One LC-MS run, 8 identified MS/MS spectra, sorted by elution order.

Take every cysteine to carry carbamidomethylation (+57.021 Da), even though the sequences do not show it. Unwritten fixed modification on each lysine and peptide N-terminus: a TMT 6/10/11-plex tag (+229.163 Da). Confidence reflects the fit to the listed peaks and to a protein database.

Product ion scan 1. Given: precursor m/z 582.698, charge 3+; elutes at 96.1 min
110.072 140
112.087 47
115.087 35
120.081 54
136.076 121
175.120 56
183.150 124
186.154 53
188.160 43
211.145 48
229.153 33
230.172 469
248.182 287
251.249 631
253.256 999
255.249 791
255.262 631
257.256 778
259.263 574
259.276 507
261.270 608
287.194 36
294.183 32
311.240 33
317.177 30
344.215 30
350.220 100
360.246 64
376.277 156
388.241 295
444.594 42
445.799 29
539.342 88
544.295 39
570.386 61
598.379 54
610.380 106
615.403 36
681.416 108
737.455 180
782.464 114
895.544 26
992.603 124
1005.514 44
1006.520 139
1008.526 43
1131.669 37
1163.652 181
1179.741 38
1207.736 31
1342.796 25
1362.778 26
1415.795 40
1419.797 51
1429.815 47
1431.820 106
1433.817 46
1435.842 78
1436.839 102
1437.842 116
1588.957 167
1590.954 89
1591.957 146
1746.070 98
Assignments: 376.277 = y1 +K | 539.342 = y2 +Y | 610.380 = y3 +A | 681.416 = y4 +A | 782.464 = y5 +T | 895.544 = y6 +L | 992.603 = y7 +P | 287.194 = b1 +G | 388.241 = b2 +T | 598.379 = b4 +PI | 1207.736 = b10 | 1131.669 = y8-NH3 | 737.455 = b5-NH3 | 360.246 = a2 | 570.386 = a4 | 1179.741 = a10 | 1746.070 = precursor | 112.087 = immonium R-NH3 | 136.076 = immonium Y | 230.172 = intact tag
Putative peptide: GTPIRPLTAAYK - probable
Elemental formula: C75[13C]8H138N18[15N]2O20 | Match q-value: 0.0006 | Protein: Nucleoporin NUP35 (MGAL_10B022700, A0A8B6BQ18) | Precursor neutral mass: 1745.072 Da

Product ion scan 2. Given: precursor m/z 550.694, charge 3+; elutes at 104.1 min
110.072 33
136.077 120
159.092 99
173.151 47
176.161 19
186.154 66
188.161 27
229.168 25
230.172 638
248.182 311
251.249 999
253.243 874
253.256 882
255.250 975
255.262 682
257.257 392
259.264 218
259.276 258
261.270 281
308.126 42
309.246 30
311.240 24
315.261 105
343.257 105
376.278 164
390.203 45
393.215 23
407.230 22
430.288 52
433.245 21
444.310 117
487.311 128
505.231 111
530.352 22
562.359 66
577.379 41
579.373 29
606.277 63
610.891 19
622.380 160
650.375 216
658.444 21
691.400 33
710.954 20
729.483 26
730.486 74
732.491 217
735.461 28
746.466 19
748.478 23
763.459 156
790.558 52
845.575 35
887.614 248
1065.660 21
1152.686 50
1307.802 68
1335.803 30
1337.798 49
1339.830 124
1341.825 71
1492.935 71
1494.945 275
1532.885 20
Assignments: 376.278 = y1 +K | 790.558 = y3 +GK | 887.614 = y4 +P | 444.310 = y4^2 | 610.891 = y7^2 +GYL | 343.257 = b1 +L | 430.288 = b2 +S | 487.311 = b3 +G | 650.375 = b4 +Y | 763.459 = b5 +L | 315.261 = a1 | 622.380 = a4 | 735.461 = a5 | 136.077 = immonium Y | 230.172 = intact tag
Putative peptide: LSGYLPGKK - secure
Elemental formula: C69[13C]12H135N14[15N]3O18 | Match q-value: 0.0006 | Protein: CSMD (MGAL_10B076815, A0A8B6GEX6) | Precursor neutral mass: 1649.060 Da

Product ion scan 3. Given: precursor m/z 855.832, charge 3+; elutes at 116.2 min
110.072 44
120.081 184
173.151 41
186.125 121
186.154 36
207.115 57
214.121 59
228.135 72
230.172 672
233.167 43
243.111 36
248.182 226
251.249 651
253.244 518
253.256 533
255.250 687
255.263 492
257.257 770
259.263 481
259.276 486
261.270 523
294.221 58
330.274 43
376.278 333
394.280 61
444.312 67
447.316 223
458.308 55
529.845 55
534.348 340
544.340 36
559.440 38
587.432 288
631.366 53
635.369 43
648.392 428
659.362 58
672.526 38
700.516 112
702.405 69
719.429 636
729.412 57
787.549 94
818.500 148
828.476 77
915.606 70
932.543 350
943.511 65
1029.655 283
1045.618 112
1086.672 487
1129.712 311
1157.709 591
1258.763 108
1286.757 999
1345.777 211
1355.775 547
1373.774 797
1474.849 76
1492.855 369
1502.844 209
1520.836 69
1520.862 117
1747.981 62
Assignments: 376.278 = y1 +K | 447.316 = y2 +A | 534.348 = y3 +S | 648.392 = y4 +N | 719.429 = y5 +A | 818.500 = y6 +V | 932.543 = y7 +N | 1045.618 = y8 +I | 587.432 = b1 +K | 294.221 = b1^2 | 700.516 = b2 +I | 787.549 = b3 +S | 394.280 = b3^2 | 915.606 = b4 +Q | 458.308 = b4^2 | 1029.655 = b5 +N | 1086.672 = b6 +G | 1157.709 = b7 +A | 1286.757 = b8 +E | 1373.774 = b9 +S | 1520.862 = b10 +F | 1747.981 = b12 +IN | 631.366 = y4-NH3 | 702.405 = y5-NH3 | 635.369 = b8-NH3^2 | 1355.775 = b9-H2O | 1502.844 = b10-H2O | 559.440 = a1 | 672.526 = a2 | 1129.712 = a7 | 1258.763 = a8 | 1492.855 = a10 | 186.125 = int(NV-CO) | 214.121 = int(NV) | 228.135 = int(IN) | 243.111 = int(QN) | 120.081 = immonium F | 230.172 = intact tag
Putative peptide: KISQNGAESFINVANSAK - secure
Elemental formula: C104[13C]12H192N27[15N]3O34 | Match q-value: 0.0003 | Protein: Hemicentin (MGAL_10B047027, A0A8B6FU41) | Precursor neutral mass: 2564.474 Da

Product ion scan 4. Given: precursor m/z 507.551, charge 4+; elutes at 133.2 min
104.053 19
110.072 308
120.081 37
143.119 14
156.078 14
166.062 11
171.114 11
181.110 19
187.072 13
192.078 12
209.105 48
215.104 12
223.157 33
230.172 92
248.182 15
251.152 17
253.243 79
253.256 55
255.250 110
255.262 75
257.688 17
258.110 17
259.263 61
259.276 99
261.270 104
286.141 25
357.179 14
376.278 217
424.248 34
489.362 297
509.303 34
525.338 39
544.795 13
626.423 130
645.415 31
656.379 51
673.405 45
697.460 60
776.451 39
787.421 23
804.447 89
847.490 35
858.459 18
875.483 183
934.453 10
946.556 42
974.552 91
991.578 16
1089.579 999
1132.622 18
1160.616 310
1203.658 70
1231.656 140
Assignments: 376.278 = y1 +K | 489.362 = y2 +L | 626.423 = y3 +H | 697.460 = y4 +A | 673.405 = b4 | 804.447 = b5 +M | 875.483 = b6 +A | 974.552 = b7 +V | 1089.579 = b8 +D | 1160.616 = b9 +A | 1231.656 = b10 +A | 525.338 = b3-NH3 | 656.379 = b4-NH3 | 787.421 = b5-NH3 | 858.459 = b6-NH3 | 776.451 = a5 | 847.490 = a6 | 946.556 = a7 | 1132.622 = a9 | 1203.658 = a10 | 143.119 = int(AV-CO) | 171.114 = int(AV) | 181.110 = int(AH-CO) | 187.072 = int(DA) | 209.105 = int(AH) | 215.104 = int(VD) | 223.157 = int(HL-CO) | 251.152 = int(HL) | 258.110 = int(DAA) | 286.141 = int(AVD) | 357.179 = int(AVDA) | 104.053 = immonium M | 110.072 = immonium H | 230.172 = intact tag
Putative peptide: RGVMMAVDAAVAHLK - secure
Elemental formula: C83[13C]8H157N23[15N]2O22S2 | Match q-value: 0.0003 | Protein: Chaperonin GroEL (MGAL_10B065034, A0A8B6GSX9) | Precursor neutral mass: 2026.175 Da

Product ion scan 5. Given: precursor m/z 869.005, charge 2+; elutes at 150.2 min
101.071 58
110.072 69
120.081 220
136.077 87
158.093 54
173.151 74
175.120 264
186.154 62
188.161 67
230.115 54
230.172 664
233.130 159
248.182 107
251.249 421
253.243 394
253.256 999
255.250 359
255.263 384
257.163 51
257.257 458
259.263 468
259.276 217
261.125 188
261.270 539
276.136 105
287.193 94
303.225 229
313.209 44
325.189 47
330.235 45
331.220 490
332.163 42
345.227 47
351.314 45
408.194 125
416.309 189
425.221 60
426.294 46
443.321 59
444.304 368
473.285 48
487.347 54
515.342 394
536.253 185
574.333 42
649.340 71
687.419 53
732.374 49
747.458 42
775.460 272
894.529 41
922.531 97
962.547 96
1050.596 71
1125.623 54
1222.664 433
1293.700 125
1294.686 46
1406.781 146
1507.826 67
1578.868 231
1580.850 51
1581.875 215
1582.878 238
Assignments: 175.120 = y1 +R | 345.227 = y3 +AV | 473.285 = y4 +Q | 574.333 = y5 +T | 687.419 = y6 +L | 962.547 = y8 +FQ | 1222.664 = y10 +PY | 1293.700 = y11 +A | 1406.781 = y12 +L | 331.220 = b1 +T | 444.304 = b2 +L | 515.342 = b3 +A | 775.460 = b5 +PY | 922.531 = b6 +F | 1050.596 = b7 +Q | 158.093 = y1-NH3 | 257.163 = y2-NH3 | 426.294 = b2-H2O | 303.225 = a1 | 416.309 = a2 | 487.347 = a3 | 894.529 = a6 | 332.163 = int(APY) | 408.194 = int(PYF) | 536.253 = int(PYFQ) | 649.340 = int(PYFQL) | 101.071 = immonium Q | 120.081 = immonium F | 136.077 = immonium Y | 230.172 = intact tag
Putative peptide: TLAPYFQLTQAVR - secure
Elemental formula: C78[13C]4H130N19[15N]O21 | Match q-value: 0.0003 | Protein: 26S proteasome regulatory subunit RPN3 (MGAL_10B088474, A0A8B6GHX0) | Precursor neutral mass: 1735.995 Da

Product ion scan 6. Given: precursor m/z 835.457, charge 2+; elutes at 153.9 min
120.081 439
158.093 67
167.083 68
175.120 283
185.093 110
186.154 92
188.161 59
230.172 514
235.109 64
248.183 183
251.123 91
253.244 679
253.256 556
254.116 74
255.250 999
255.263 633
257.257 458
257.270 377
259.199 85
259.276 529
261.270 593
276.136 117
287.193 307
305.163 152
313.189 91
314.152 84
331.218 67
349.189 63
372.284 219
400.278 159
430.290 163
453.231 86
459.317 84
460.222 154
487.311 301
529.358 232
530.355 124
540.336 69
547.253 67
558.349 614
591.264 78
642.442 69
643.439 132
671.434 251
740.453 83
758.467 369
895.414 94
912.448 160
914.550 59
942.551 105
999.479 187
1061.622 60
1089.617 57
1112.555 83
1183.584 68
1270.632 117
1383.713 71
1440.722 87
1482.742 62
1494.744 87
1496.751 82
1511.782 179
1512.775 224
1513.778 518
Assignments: 175.120 = y1 +R | 453.231 = y3 +MF | 912.448 = y7 | 999.479 = y8 +S | 1112.555 = y9 +I | 1270.632 = y11 +SA | 1383.713 = y12 +L | 287.193 = b1 +G | 400.278 = b2 +L | 487.311 = b3 +S | 558.349 = b4 +A | 671.434 = b5 +I | 758.467 = b6 +S | 942.551 = b8 +PS | 1089.617 = b9 +F | 158.093 = y1-NH3 | 305.163 = y2-NH3 | 895.414 = y7-NH3 | 540.336 = b4-H2O | 740.453 = b6-H2O | 259.199 = a1 | 372.284 = a2 | 459.317 = a3 | 530.355 = a4 | 643.439 = a5 | 914.550 = a8 | 1061.622 = a9 | 460.222 = int(PSFQ) | 591.264 = int(PSFQM) | 120.081 = immonium F | 230.172 = intact tag
Putative peptide: GLSAISPSFQMFR - secure
Elemental formula: C73[13C]4H121N18[15N]O20S | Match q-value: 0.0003 | Protein: ZP domain-containing protein (MGAL_10B052630, A0A8B6FDI6) | Precursor neutral mass: 1668.899 Da

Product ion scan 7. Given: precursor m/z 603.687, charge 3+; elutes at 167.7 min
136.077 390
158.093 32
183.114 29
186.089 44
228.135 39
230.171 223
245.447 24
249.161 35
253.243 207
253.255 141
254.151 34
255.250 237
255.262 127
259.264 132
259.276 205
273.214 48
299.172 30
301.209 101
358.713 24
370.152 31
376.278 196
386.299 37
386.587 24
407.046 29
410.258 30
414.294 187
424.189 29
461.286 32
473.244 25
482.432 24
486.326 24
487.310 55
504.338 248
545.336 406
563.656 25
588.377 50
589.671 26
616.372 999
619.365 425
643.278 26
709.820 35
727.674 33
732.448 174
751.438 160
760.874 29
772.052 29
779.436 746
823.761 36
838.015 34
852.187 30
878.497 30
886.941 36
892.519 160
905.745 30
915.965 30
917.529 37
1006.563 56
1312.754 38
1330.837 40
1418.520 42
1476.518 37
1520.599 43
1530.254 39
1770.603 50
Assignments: 376.278 = y1 +K | 504.338 = y2 +Q | 619.365 = y3 +D | 732.448 = y4 +I | 917.529 = y6 +NA | 301.209 = b1 +A | 414.294 = b2 +I | 545.336 = b3 +M | 616.372 = b4 +A | 779.436 = b5 +Y | 892.519 = b6 +L | 1006.563 = b7 +N | 486.326 = y2-H2O | 487.310 = y2-NH3 | 273.214 = a1 | 386.299 = a2 | 588.377 = a4 | 751.438 = a5 | 158.093 = int(NA-CO) | 186.089 = int(NA) | 228.135 = int(LN) | 299.172 = int(LNA) | 136.077 = immonium Y | 230.171 = intact tag
Putative peptide: AIMAYLNAIDQK - secure
Elemental formula: C76[13C]8H139N17[15N]2O22S | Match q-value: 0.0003 | Protein: Glycine cleavage system P protein (MGAL_10B068987, A0A8B6EPE6) | Precursor neutral mass: 1808.039 Da

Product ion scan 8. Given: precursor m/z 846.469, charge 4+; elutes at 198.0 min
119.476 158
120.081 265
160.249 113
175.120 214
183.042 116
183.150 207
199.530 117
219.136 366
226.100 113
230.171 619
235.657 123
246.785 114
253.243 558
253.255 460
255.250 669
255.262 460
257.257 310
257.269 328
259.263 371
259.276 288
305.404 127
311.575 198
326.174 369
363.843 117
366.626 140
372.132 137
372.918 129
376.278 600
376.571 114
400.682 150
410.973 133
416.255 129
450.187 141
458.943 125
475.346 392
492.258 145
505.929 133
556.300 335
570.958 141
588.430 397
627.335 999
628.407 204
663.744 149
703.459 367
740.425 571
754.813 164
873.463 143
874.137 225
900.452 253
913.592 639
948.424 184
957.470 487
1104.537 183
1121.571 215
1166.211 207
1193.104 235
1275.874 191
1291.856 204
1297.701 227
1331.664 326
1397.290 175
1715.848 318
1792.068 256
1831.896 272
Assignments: 376.278 = y1 +K | 475.346 = y2 +V | 588.430 = y3 +L | 703.459 = y4 +D | 913.592 = y6 +PL | 556.300 = b2 +YY | 627.335 = b3 +A | 740.425 = b4 +L | 900.452 = b5 +C | 957.470 = b6 +G | 1104.537 = b7 +F | 1331.664 = b10 +GGL | 326.174 = int(PLD) | 120.081 = immonium F | 230.171 = intact tag
Putative peptide: YYALCGFGGLLSCGITHTAVVPLDLVK - probable
Elemental formula: C150[13C]8H250N34[15N]2O41S2 | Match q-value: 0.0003 | Protein: Solute carrier family 25 (Mitochondrial phosphate transporter), member 3 (MGAL_10B006256, A0A8B6FIW7) | Precursor neutral mass: 3381.847 Da

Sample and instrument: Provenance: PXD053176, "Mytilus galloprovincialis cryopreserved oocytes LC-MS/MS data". The sample derives from Mytilus galloprovincialis. The sample: material: oocytes; multiplexed conditions: seawater control, DMSO 1.5 M, ethylene glycol 1.5 M, each cryoprotectant with flash freezing or monitored slow freezing; fraction: 8. Proteins were digested with trypsin. Note that the instrument was LTQ Orbitrap Elite.